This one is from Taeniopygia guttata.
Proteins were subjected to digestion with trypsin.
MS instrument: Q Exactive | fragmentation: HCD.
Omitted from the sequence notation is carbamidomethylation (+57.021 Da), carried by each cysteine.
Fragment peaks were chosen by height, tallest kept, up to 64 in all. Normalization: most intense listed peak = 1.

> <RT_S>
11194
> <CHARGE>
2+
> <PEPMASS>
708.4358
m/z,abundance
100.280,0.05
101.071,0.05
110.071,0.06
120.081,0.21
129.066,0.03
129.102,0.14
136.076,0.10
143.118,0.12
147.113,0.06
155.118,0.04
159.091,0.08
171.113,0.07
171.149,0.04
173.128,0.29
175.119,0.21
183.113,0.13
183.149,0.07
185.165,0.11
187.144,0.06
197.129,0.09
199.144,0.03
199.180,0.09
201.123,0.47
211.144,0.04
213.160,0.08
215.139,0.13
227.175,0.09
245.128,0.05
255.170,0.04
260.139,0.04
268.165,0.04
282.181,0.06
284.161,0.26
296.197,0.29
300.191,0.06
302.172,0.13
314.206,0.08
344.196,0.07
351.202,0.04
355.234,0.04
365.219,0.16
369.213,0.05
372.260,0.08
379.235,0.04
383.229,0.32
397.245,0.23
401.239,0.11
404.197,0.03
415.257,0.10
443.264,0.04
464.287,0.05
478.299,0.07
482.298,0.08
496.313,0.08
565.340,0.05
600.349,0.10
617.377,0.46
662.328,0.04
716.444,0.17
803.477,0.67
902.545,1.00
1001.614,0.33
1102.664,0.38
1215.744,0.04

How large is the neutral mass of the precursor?
The m/z less the proton mass (1.00728), all multiplied by 2, is 1414.857 Da.

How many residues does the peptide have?
Number of residues: 13.

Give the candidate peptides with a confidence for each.
ISITVVSVPFVVR
Probability: 99%

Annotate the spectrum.
120.081  imm. F
171.149  int VV-CO
173.128  a2+
175.119  y1+
183.113  b2-H2O+
187.144  int IT-CO
197.129  int VP
199.144  int VV
201.123  b2+
215.139  int IT
245.128  int PF
282.181  int TVV-H2O
284.161  int SVP
296.197  b3-H2O+
300.191  int TVV
302.172  int SIT
314.206  b3+
344.196  int VPF
383.229  int VSVP
397.245  b4-H2O+
401.239  int SITV
415.257  b4+
443.264  y8-NH3++
496.313  b5-H2O+
600.349  y5-NH3+
617.377  y5+
716.444  y6+
803.477  y7+
902.545  y8+
1001.614  y9+
1102.664  y10+
1215.744  y11+